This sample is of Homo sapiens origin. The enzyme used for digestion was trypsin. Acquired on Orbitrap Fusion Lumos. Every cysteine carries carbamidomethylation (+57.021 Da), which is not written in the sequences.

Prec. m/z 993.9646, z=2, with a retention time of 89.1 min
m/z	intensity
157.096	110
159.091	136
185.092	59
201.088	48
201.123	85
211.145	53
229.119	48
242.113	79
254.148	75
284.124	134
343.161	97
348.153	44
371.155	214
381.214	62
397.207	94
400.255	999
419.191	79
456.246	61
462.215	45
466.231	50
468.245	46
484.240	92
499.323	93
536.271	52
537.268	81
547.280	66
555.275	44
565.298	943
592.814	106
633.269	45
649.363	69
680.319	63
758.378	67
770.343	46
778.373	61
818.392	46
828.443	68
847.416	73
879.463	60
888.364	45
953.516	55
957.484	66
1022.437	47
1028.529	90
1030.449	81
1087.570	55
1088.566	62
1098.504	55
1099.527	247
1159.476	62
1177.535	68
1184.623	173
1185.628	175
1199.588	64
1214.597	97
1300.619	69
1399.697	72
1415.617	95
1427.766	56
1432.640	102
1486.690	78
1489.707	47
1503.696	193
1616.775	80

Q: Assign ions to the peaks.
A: 400.255 y(4) | 499.323 y(5) | 828.443 y(8) | 957.484 y(9) | 1028.529 y(10) | 1214.597 y(12) | 1432.640 y(13) | 1503.696 y(14) | 1616.775 y(15) | 185.092 b(2) | 242.113 b(3) | 371.155 b(4) | 484.240 b(5) | 555.275 b(6) | 888.364 b(8) | 1030.449 b(10) | 1159.476 b(11) | 1415.617 y(13)-NH3 | 466.231 b(5)-H2O | 537.268 b(6)-H2O | 157.096 a(2) | 343.161 a(4) | 456.246 a(5) | 201.088 internal AE | 201.123 internal EV-CO | 229.119 internal EV | 254.148 internal VPG | 284.124 internal PGE | 397.207 internal PGEL | 468.245 internal PGELA | 159.091 W immonium

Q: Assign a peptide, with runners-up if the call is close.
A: SPGELAW[Dioxidation]DAAEEAEVPGVK (confidence 90%)